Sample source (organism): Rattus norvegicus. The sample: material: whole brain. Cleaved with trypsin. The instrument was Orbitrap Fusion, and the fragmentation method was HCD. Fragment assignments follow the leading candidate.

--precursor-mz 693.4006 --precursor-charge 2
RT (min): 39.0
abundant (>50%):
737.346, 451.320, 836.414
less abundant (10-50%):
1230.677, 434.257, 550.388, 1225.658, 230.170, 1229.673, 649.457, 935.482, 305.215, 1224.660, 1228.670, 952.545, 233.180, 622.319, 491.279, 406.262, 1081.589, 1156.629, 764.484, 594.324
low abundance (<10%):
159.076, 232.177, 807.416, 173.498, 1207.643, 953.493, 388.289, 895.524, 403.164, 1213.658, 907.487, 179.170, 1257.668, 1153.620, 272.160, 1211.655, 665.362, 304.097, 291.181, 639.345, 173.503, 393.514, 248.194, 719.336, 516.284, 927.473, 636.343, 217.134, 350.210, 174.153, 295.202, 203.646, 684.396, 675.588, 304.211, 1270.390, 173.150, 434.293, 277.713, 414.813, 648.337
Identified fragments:
- y1 +K[TMTpro], 451.320
- y2 +V, 550.388
- y3 +V, 649.457
- y4 +D, 764.484
- y5 +M, 895.524
- y6 +G, 952.545
- b1 +[TMTpro]-E, 434.257
- b2 +G, 491.279
- b3 +M, 622.319
- b4 +D, 737.346
- b5 +V, 836.414
- b6 +V, 935.482
- y1-NH3, 434.293
- b4-H2O, 719.336
- a1, 406.262
- a3, 594.324
- a6, 907.487
- precursor-H2O++, 684.396
- internal GMD, 304.097
- internal GMDV, 403.164
- tag ion, 305.215
Leading candidate: [TMTpro]-EGMDVVK[TMTpro]
Conf.: 99%
Modified residues: a TMTpro tag on the N-terminus and a TMTpro tag on K7
Elemental formula: C48[13C]14H106N10[15N]4O18S
Error: -1.1 ppm
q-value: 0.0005
Protein: Peptidyl-prolyl cis-trans isomerase F, mitochondrial (Ppif, P29117)
Location: 175-181
Stretches of unproven order: none